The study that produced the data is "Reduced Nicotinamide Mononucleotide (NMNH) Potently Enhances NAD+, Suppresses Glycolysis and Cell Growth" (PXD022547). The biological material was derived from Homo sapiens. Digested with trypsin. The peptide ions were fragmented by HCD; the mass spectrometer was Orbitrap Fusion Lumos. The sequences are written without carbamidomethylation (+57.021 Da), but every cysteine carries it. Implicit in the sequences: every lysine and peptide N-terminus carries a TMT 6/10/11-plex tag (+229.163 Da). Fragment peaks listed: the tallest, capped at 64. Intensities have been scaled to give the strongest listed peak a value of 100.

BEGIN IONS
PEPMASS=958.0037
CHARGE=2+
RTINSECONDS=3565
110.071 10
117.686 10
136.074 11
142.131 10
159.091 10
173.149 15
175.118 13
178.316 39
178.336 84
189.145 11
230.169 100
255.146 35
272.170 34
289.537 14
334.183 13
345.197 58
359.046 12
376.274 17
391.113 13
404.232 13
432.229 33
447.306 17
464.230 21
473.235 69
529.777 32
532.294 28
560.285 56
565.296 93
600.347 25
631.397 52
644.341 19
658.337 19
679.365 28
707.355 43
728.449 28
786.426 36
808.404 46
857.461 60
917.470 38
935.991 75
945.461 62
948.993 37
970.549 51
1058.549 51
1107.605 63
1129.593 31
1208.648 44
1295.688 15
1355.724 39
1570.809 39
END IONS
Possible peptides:
* DSQFTHLAWINTPR | firm
Chemical formula: C84[13C]4H132N23[15N]O24
Matched intensity: 69%
Backbone bonds with an ion: 11 of 13
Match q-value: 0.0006
Observed mass: 1913.993 Da
Order not shown by the fragments: I10-T12
Peaks accounted for: 110.071 = H immonium; 159.091 = W immonium; 175.118 = y1; 230.169 = whole tag; 255.146 = y2-NH3; 272.170 = y2; 345.197 = b1; 404.232 = a2; 432.229 = b2; 529.777 = b7^2+; 532.294 = a3; 560.285 = b3; 565.296 = b8^2+; 600.347 = y5; 658.337 = b9^2+; 679.365 = a4; 707.355 = b4; 786.426 = y6; 808.404 = b5; 857.461 = y7; 917.470 = a6; 945.461 = b6; 948.993 = precursor-H2O^2+; 970.549 = y8; 1058.549 = b7; 1107.605 = y9; 1129.593 = b8; 1208.648 = y10; 1355.724 = y11; 1570.809 = y13